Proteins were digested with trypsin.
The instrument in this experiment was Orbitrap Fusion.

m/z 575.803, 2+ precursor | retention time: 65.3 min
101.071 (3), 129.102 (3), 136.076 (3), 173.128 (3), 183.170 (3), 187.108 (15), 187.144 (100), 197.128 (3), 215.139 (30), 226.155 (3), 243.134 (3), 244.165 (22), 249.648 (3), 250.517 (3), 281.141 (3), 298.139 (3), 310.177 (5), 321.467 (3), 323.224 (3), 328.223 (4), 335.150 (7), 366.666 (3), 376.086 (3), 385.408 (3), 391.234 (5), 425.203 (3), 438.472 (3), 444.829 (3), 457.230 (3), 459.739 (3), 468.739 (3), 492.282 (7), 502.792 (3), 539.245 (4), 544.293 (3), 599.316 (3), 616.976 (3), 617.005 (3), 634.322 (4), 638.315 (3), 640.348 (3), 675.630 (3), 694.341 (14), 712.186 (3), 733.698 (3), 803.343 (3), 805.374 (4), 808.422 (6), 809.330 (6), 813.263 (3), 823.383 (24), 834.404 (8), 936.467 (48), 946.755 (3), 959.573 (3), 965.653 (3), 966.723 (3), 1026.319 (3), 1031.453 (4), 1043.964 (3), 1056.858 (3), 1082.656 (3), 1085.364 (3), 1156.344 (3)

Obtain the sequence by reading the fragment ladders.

Precursor neutral mass is 1149.591 Da (m/z 575.803, charge state 2+).

y series, C-terminal residue first, counted from water plus a proton (19.018):
y2 244.165: +225.147 = a mass that would fit K + P
y3 391.234: +147.069 = F
y4 492.282: +101.048 = T
y6 694.341: +202.059 = a mass that would fit A + M, or C + V, or D + S
y7 823.383: +129.042 = E
y8 936.467: +113.084 = L/I
How far from the last y ion to MH+? 214.13 = a mass that would fit L/I + T

b ions in order from the N-terminus, measured from a proton (1.007):
b2 215.139: +214.132 = a mass that would fit L/I + T
b3 328.223: +113.084 = L/I
b5 544.293: +216.070 = a mass that would fit D + T, or E + S

Across the two ladders, b 544.293 to the complement of y 694.341: 87.03 = S
Across the two ladders, b 544.293 to the complement of y 492.282: 115.03 = D

Sequence with mass gaps: [214.132 Da]LESDTF[225.147 Da]. Mass does not tell L from I, so L stands for either.

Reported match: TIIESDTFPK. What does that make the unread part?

The gap of 214.132 is TI, calculated 214.132.
The gap of 225.147 is PK, calculated 225.148.
Calculated mass 1149.592 Da; observed 1149.591 Da.

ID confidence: 0.99
Identified fragments: 129.102 -> y1-H2O; 187.144 -> a2; 197.128 -> b2-H2O; 215.139 -> b2; 226.155 -> y2-H2O; 243.134 -> IE internal; 244.165 -> y2; 328.223 -> b3; 391.234 -> y3; 468.739 -> y8++; 492.282 -> y4; 544.293 -> b5; 694.341 -> y6; 805.374 -> y7-H2O; 823.383 -> y7; 936.467 -> y8